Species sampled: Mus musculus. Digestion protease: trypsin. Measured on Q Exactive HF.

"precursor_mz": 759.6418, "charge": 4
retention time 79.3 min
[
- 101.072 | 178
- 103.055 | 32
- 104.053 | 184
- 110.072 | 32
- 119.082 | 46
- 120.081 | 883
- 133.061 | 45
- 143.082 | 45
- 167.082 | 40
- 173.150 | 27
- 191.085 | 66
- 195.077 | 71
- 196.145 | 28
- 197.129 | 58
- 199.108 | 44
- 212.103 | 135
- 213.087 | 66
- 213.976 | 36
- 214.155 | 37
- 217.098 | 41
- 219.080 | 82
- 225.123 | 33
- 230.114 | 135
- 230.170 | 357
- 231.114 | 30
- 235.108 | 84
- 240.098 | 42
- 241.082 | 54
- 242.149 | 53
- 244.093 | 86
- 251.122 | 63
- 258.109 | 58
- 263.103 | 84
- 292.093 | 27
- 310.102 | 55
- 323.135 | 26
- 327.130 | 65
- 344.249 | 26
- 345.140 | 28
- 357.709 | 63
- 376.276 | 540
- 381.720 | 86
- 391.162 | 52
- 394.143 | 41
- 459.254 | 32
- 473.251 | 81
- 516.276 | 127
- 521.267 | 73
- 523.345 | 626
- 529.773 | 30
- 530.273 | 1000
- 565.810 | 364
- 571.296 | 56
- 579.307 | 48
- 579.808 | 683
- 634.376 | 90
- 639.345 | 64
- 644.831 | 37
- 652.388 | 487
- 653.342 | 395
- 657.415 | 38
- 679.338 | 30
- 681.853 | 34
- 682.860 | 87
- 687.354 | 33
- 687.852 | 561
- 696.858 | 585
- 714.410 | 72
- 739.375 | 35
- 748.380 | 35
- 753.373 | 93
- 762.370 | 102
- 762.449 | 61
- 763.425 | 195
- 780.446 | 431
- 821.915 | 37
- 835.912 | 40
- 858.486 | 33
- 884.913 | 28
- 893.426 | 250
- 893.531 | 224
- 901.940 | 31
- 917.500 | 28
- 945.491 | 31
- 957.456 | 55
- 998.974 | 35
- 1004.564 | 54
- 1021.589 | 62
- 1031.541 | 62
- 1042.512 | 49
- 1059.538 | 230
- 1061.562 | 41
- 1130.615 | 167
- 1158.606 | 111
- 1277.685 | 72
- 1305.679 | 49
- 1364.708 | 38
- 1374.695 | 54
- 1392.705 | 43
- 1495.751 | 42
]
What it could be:
1. (tmt)-RAGAEGSSNVFSMFDQTQIQEFK(tmt), probability 99%
PTMs: a TMT 6/10/11-plex tag on the N-terminus and a TMT 6/10/11-plex tag on K23
Molecular formula: C127[13C]8H209N33[15N]2O42S
Theoretical neutral mass: 3034.5224 Da
Precursor error: +5.2 ppm
Source protein: Myosin regulatory light chain 11 (Myl11, P97457)
Organism: Mus musculus
Measured neutral mass: 3034.538 Da
Peak identities: 101.07 Q immonium | 104.05 M immonium | 120.08 F immonium | 191.09 internal SM-CO | 212.10 internal QT-H2O | 214.16 internal QI-CO | 217.10 internal FS-H2O | 219.08 internal SM | 230.11 internal QT | 230.17 intact tag | 235.11 internal FS | 240.10 internal QE-H2O | 242.15 internal QI | 244.09 internal DQ | 258.11 internal QE | 263.10 internal FD | 327.13 internal DQT-H2O | 345.14 internal DQT | 357.71 b5++ | 376.28 y1 | 381.72 y4-H2O++ | 391.16 internal FDQ | 394.14 internal MFD | 473.25 b8++ | 521.27 b9-H2O++ | 523.35 y2 | 530.27 b9++ | 571.30 b10-NH3++ | 579.81 b10++ | 634.38 y3-H2O | 644.83 b11-NH3++ | 652.39 y3 | 653.34 b11++ | 687.85 b12-H2O++ | 696.86 b12++ | 714.41 b5 | 748.38 y10-NH3++ | 753.37 b13-H2O++ | 763.43 y4-NH3 | 780.45 y4 | 835.91 b14++ | 884.91 b15-NH3++ | 893.43 b15++ | 893.53 y5 | 917.50 a8 | 945.49 b8 | 957.46 b16++ | 998.97 b17-H2O++ | 1004.56 y6-NH3 | 1021.59 y6 | 1031.54 a9 | 1042.51 b9-NH3 | 1059.54 b9 | 1130.62 a10 | 1158.61 b10 | 1277.69 a11 | 1305.68 b11 | 1364.71 a12 | 1374.70 b12-H2O | 1392.71 b12